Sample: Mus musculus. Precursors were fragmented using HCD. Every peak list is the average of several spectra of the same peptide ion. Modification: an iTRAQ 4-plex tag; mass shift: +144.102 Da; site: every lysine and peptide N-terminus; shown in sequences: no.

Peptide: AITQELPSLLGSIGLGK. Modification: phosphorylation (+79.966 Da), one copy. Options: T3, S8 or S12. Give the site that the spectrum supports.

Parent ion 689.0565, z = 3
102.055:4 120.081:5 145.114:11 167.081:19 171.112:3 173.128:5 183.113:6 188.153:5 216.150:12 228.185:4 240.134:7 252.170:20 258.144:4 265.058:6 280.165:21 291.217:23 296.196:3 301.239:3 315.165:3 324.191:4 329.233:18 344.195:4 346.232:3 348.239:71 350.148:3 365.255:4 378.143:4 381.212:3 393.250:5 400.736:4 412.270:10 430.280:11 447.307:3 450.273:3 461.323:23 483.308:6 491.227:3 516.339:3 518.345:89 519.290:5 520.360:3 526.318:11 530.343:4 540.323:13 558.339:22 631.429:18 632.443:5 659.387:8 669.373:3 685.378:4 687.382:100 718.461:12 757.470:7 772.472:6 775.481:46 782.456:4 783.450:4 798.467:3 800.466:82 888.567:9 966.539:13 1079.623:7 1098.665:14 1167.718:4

The modification is placed on S8, which gives AITQELPS(ph)LLGSIGLGK. Checked against y6 at 718.461, y7 at 775.481 and y8 at 888.567: S8 fits, no fit for S12. Ion evidence (b4 at 558.339, b5 at 687.382 and b6 at 800.466) fits S8, not T3.

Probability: 0.99
Assignments:
102.055	imm(E)
145.114	whole tag
171.112	int(LG)
188.153	a1
216.150	b1
240.134	int(LGS-18)
258.144	int(LGS)
265.058	int(PS(ph))
291.217	y1
301.239	a2
315.165	int(GSIG)
329.233	b2
348.239	y2
378.143	int(LPS(ph))
412.270	b3-18
430.280	b3
461.323	y3
491.227	int(LPS(ph)L)
518.345	y4
530.343	a4
540.323	b4-18
558.339	b4
631.429	y5
632.443	y5 13C
659.387	a5
669.373	b5-18
687.382	b5
718.461	y6
757.470	y7-18
772.472	a6
775.481	y7
782.456	b6-18
783.450	b6-18 13C
800.466	b6
888.567	y8
966.539	b8-98
1079.623	b9-98
1167.718	y11-98